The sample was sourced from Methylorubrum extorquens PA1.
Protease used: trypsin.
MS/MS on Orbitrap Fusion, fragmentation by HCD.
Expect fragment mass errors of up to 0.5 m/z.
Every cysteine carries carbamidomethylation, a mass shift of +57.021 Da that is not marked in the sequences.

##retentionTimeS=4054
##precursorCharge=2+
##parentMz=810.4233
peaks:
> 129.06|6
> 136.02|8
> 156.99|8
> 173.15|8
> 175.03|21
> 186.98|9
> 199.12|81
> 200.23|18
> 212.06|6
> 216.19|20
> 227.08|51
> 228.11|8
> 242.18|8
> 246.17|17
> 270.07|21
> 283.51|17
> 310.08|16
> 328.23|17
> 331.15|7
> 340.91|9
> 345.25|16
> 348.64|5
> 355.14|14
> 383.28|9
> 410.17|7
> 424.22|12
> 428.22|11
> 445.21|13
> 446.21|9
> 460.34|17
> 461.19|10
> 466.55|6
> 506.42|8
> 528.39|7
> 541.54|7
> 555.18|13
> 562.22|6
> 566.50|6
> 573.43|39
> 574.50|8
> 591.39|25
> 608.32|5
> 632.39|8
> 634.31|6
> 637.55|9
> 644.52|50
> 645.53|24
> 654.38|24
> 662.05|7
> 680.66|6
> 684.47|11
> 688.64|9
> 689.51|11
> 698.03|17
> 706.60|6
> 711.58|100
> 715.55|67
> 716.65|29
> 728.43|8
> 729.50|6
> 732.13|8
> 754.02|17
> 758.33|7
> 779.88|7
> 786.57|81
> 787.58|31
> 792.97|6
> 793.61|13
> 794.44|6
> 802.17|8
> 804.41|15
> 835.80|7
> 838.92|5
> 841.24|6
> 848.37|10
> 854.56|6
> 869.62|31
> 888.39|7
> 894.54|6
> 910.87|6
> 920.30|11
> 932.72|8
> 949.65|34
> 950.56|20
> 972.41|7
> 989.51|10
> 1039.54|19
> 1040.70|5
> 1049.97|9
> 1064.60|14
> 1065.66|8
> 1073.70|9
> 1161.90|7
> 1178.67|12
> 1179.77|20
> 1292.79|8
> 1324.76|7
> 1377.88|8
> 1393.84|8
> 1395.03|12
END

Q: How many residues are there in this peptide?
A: A total of 15 residues.

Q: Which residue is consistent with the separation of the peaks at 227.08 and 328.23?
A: The gap equals 101.15 and corresponds to threonine (T), which has a residue mass of 101.05.

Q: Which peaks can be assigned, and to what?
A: y1 +R 175.03 | y2 +A 246.17 | y3 +V 345.25 | y4 +D 460.34 | y5 +L 573.43 | y6 +A 644.52 | y7 +A 715.55 | y8 +A 786.57 | y9 +Y 949.65 | y10 +D 1064.60 | y11 +N 1178.67 | y12 +N 1292.79 | y13 +T 1393.84 | y14++ +I 754.02 | b2 +LI 227.08 | b3 +T 328.23 | y9-NH3 932.72 | b4-H2O 424.22 | b6-NH3 654.38 | b8-NH3 888.39 | a2 199.12 | a5 528.39 | immonium Y 136.02 | y5 isotope 574.50 | y6 isotope 645.53 | y7 isotope 716.65 | y8 isotope 787.58 | y9 isotope 950.56 | y10 isotope 1065.66

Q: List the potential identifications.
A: LITNNDYAAALDVAR, confident, 99%

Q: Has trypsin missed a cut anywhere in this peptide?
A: Missed cleavages: none.

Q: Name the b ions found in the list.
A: b2 and b3.

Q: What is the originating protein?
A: Methionine synthase (metH, A0AAX3WM97), residues 381 to 395 (shared; other genes: 1).